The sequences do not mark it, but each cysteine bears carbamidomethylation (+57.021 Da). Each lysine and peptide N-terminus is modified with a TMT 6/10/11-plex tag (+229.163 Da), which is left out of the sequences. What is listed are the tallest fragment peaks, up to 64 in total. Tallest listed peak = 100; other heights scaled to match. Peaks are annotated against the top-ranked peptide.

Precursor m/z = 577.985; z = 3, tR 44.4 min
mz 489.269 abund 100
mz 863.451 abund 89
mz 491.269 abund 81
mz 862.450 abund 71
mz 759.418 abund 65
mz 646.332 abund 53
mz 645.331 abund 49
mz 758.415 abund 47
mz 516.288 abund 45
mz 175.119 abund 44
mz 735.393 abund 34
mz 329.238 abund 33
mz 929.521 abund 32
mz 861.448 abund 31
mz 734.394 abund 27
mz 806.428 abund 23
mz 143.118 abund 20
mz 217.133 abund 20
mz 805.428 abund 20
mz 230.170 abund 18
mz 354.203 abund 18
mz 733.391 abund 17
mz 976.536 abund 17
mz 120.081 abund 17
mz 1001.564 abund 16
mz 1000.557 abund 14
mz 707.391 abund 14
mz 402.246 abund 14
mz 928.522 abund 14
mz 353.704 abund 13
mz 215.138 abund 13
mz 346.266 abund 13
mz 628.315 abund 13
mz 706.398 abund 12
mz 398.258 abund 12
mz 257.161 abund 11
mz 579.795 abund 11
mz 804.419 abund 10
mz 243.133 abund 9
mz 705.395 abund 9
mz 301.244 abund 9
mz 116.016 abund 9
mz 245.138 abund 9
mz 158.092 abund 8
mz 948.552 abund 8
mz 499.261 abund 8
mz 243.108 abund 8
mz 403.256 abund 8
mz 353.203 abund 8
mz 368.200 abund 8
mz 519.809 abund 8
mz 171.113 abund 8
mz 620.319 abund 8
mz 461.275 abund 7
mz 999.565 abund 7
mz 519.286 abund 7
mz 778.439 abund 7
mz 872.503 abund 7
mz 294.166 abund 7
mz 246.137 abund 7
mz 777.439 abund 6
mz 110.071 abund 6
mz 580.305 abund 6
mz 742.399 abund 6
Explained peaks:
120.08: imm(F)
143.12: internal-GI-CO
158.09: y_1-NH3
171.11: internal-GI
175.12: y_1
215.14: internal-LE-CO
230.17: cleaved tag
243.11: internal-NGA
243.13: internal-LE
257.16: y_2-NH3
301.24: a_1
329.24: b_1
402.25: y_4
461.28: a_2
489.27: b_2
499.26: y_5-NH3
516.29: y_5
645.33: y_6
705.40: a_4
733.39: b_4
758.42: y_7
861.45: b_6
928.52: y_9
999.57: y_10
Peptide call: VCPFAGILENGAVR - near certain
Modified residues: only the fixed ones
Molecular formula: C74[13C]4H127N20[15N]O21S
Monoisotopic mass: 1730.9341 Da
Bond coverage: 10 of 13
Source protein: Beta-2-glycoprotein 1 (APOH, P02749)
Location: 83-96
Neutral mass: 1730.933 Da
Stretches of unproven order: P3-F4, G11-V13

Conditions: Derived from Homo sapiens. Recorded for this sample: material: vitreous humor. The proteins had been digested by trypsin. Acquisition details: instrument Orbitrap Exploris 480, fragmentation HCD.